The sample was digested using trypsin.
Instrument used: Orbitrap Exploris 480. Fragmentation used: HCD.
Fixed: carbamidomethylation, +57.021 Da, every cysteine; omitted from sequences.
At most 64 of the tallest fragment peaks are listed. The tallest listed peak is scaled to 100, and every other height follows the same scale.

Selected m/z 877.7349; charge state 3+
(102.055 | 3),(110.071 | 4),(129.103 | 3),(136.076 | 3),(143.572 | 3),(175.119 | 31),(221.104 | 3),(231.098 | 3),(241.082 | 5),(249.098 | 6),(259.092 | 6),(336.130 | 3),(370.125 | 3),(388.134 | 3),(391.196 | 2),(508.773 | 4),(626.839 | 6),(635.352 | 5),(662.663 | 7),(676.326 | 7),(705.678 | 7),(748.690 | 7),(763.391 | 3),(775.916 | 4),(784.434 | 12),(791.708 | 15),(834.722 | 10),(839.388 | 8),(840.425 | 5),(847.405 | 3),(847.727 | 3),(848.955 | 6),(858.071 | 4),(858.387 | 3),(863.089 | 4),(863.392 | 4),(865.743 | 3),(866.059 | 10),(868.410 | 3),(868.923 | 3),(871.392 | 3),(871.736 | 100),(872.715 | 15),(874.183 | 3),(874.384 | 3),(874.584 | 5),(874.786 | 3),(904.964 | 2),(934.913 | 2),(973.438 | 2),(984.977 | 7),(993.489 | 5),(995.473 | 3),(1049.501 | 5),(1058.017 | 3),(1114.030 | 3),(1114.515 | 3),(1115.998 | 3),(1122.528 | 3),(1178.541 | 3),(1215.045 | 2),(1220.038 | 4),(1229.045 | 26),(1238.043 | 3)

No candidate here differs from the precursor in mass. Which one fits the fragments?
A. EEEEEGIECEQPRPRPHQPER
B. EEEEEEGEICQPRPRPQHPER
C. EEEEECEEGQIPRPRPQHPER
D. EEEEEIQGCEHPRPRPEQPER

The answer is EEEEECEEGQIPRPRPQHPER, option C. Matched b and y fragment ions: 12 for A, 12 for B, 14 for C and 8 for D.

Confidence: firm
Matched peaks:
* 175.12 = y1
* 763.39 = y6
* 508.77 = y8^2+
* 635.35 = y10^2+
* 784.43 = y13^2+
* 848.96 = y14^2+
* 993.49 = y16^2+
* 1058.02 = y17^2+
* 1122.53 = y18^2+
* 748.69 = y18^3+
* 791.71 = y19^3+
* 834.72 = y20^3+
* 259.09 = b2
* 388.13 = b3
* 934.91 = b15^2+
* 1116.00 = b18^2+
* 1229.05 = b20^2+
* 626.84 = y10-17^2+
* 775.92 = y13-17^2+
* 904.96 = y15-17^2+
* 984.98 = y16-17^2+
* 1049.50 = y17-17^2+
* 1114.03 = y18-17^2+
* 1178.54 = y19-17^2+
* 241.08 = b2-18
* 370.13 = b3-18
* 1220.04 = b20-18^2+
* 102.06 = a1
* 231.10 = a2
* 871.74 = prec-18^3+
* 110.07 = imm H